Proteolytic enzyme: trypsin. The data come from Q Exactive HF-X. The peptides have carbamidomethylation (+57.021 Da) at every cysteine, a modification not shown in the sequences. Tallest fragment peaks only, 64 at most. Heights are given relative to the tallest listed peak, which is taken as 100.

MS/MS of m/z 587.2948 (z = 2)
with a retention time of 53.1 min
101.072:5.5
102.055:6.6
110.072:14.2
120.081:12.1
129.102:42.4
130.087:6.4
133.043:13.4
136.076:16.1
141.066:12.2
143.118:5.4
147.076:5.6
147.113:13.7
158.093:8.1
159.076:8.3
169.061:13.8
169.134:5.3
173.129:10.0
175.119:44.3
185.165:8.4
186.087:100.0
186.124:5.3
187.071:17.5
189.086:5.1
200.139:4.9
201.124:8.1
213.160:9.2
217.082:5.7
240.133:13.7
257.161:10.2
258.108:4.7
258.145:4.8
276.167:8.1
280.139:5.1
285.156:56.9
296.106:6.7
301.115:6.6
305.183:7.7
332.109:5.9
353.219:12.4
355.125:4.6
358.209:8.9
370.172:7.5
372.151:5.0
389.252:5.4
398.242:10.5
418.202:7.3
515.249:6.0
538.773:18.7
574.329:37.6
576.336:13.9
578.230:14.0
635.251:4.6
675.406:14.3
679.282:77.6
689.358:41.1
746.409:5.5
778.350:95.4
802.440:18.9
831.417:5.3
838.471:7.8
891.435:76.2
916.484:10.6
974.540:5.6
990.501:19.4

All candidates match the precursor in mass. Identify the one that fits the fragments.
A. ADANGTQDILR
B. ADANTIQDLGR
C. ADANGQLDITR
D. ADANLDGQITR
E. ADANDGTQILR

D, peptide ADANLDGQITR. b and y ions that find a matching peak: 6 for A, 6 for B, 8 for C, 10 for D and 6 for E.

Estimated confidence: very high, 99%
Peak identities:
175.12  y1
689.36  y6
574.33  y5
802.44  y7
187.07  b2
169.06  b2-18
916.48  y8
159.08  a2
276.17  y2
158.09  y1-17
301.12  internal DAN
101.07  imm(Q)
389.25  y3
372.15  b4
258.11  b3
355.13  b4-17
Apparently also in the isolation window: SSCYVGTIGTK [z=2] - y1 147.11, y3 305.18, y6 576.34, y7 675.41, y8 838.47